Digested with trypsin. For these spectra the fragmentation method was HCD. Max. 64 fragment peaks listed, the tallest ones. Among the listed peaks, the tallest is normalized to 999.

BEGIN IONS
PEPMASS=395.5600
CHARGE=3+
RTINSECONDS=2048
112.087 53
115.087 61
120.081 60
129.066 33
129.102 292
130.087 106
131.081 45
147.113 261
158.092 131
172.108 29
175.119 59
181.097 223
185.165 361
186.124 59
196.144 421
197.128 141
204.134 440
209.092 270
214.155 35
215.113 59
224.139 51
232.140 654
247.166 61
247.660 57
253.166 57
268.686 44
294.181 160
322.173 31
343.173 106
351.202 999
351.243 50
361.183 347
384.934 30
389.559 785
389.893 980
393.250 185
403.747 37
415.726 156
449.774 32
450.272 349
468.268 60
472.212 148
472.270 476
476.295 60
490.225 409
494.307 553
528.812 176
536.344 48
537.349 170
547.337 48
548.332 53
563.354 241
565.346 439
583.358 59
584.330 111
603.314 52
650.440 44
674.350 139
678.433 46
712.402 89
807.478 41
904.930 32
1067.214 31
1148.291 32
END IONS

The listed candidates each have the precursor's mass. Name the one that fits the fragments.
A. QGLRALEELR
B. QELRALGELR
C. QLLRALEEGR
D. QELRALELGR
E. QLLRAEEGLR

It's C: QLLRALEEGR.

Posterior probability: 90%
Fragment assignments: prec-NH3+++ 389.89, prec-H2O+++ 389.56, y2 232.14, b4-NH3 494.31, y8++ 472.27, b5-NH3 565.35, y4 490.23, y3 361.18, y3++ 181.10, y9++ 528.81, y7++ 415.73, y4-H2O 472.21, y6 674.35, y1-NH3 158.09, y3-H2O 343.17, b4-H2O++ 247.17, b8-H2O++ 468.27, y2-NH3 215.11, y1 175.12, b4-NH3++ 247.66, imm R-NH3 112.09, y5 603.31, b2-H2O 224.14, b6-NH3 678.43, b7-NH3 807.48, b7-H2O++ 403.75, a2 214.16